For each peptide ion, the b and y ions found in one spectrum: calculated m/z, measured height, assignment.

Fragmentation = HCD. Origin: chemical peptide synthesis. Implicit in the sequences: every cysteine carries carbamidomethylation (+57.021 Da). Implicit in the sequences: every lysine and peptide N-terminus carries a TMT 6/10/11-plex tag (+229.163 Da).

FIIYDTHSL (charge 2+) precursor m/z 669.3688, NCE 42
982.545; 6 b6 | 881.497; 42 b5 | 766.470; 8 b4 | 603.407; 37 b3 |
490.323; 46 b2 | 457.241; 1 y4 | 377.239; 36 b1 | 356.193; 5 y3 |
219.134; 2 y2 | 132.102; 2 y1 | 110.071; 100 H immonium

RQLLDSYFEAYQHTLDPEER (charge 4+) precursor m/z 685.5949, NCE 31
1452.768; 2 b10 | 1252.689; 1 b8 | 1124.533; 3 y9 | 1105.558; 4 b16 2+ |
996.474; 22 y8 | 942.924; 5 y15 2+ | 872.449; 42 b12 2+ | 859.416; 41 y7 |
855.525; 3 b5 | 812.739; 3 b18 3+ | 808.420; 25 b11 2+ | 758.368; 27 y6 |
737.374; 32 b16 3+ | 726.888; 64 b10 2+ | 699.032; 3 b15 3+ | 691.369; 40 b9 2+ |
679.820; 3 y11 2+ | 661.337; 17 b14 3+ | 645.284; 13 y5 | 627.655; 11 b13 3+ |
626.848; 10 b8 2+ | 553.314; 11 b7 2+ | 530.257; 100 y4 | 498.741; 14 y8 2+ |
471.782; 4 b6 2+ | 428.266; 45 b5 2+ | 370.753; 3 b4 2+ | 314.211; 2 b3 2+ |
304.162; 25 y2 | 257.669; 1 b2 2+ | 175.119; 15 y1

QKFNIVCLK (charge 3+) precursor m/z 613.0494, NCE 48
1122.654; 2 y7 | 1089.682; 2 b5 | 976.598; 18 b4 | 975.586; 3 y6 |
862.555; 3 b3 | 861.543; 3 y5 | 748.459; 17 y4 | 715.487; 6 b2 |
649.390; 32 y3 | 594.879; 8 b6 2+ | 545.345; 15 b5 2+ | 489.360; 20 y2 |
488.803; 100 b4 2+ | 488.297; 8 y6 2+ | 431.781; 20 b3 2+ | 376.276; 50 y1 |
358.229; 30 b1 | 325.199; 1 y3 2+ | 120.081; 6 F immonium

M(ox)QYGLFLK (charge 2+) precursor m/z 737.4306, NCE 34
1097.656; 31 y7 | 985.501; 8 b6 | 969.597; 52 y6 | 838.433; 9 b5 |
806.534; 67 y5 | 749.512; 20 y4 | 725.349; 10 b4 | 668.328; 6 b3 |
636.428; 70 y3 | 505.264; 12 b2 | 489.360; 60 y2 | 377.206; 23 b1 |
376.276; 100 y1